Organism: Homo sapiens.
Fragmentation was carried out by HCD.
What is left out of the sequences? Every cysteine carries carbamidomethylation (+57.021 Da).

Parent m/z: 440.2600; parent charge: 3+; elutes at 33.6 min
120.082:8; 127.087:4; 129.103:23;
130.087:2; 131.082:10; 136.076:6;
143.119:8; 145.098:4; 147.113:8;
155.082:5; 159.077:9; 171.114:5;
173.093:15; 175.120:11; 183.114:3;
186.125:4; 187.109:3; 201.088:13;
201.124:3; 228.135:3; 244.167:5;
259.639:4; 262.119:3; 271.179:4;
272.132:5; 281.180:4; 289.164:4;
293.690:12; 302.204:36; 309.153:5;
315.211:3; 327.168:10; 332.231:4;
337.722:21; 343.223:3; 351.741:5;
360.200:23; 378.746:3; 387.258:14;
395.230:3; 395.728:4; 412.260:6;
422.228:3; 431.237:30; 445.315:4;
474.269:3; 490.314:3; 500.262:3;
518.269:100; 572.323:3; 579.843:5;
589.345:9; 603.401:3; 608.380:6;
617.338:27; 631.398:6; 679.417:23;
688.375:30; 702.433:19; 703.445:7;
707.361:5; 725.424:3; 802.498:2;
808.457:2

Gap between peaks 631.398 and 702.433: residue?
The residue mass of alanine (A) is 71.037, which matches the gap of 71.035.

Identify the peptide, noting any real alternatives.
#1 KKNFIAVSAANR: very high, 99%

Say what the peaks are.
y5+ (518.269), y7+ (688.375), y4+ (431.237), y6+ (617.338), y3+ (360.200), b2++ (129.103), b6+ (702.433), y1+ (175.120), int(SA-CO) (131.082), int(SA) (159.077), int(AV-CO) (143.119), immonium F (120.082), b5+ (631.398), int(AV) (171.114), b3++ (186.125), y5++ (259.639), y2+ (289.164), y5-H2O+ (500.262), a5+ (603.401), int(VS) (187.109), int(NF) (262.119)

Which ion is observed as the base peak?
mz=518.269; ion=y5+; description=the last 5 residues (SAANR), charge 1+